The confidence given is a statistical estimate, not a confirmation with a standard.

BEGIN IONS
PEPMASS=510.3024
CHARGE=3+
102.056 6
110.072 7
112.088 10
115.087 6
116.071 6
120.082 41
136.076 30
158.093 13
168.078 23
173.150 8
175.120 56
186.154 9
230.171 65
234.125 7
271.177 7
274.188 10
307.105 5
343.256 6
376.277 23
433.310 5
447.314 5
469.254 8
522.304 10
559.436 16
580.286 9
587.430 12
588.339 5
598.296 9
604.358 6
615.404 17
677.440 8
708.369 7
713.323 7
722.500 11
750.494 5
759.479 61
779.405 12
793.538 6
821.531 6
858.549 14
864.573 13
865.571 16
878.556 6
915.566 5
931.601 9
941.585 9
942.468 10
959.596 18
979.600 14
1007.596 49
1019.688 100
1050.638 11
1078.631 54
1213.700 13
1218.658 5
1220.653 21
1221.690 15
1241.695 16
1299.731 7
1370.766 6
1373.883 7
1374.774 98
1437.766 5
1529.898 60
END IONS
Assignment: (tmt)-K(tmt)YAGEAYLR
Confidence in the match: very strong
Molecular formula: C65[13C]8H115N15[15N]2O18; Mass error: +2.5 ppm; Bonds covered: 8 of 8; Residues the ladder does not order: none
What each peak is:
mz,ion
102.056,immonium E
112.088,immonium R-NH3
136.076,immonium Y
158.093,y1-NH3
175.120,y1
230.171,intact tag
271.177,y2-NH3
522.304,y4
559.436,a1
587.430,b1
708.369,y6
722.500,a2
750.494,b2
779.405,y7
793.538,a3
821.531,b3
878.556,b4
942.468,y8
979.600,a5
1007.596,b5
1050.638,a6
1078.631,b6
1213.700,a7
1241.695,b7

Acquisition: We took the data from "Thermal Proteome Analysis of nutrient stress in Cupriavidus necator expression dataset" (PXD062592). Sample origin: Cupriavidus necator H16. Sample conditions: strain: H16; material: cells. Protease for the digest: trypsin. Spectra were acquired on Q Exactive. Multiply charged fragments may be listed at their singly charged m/z, since the data were charge-deconvoluted.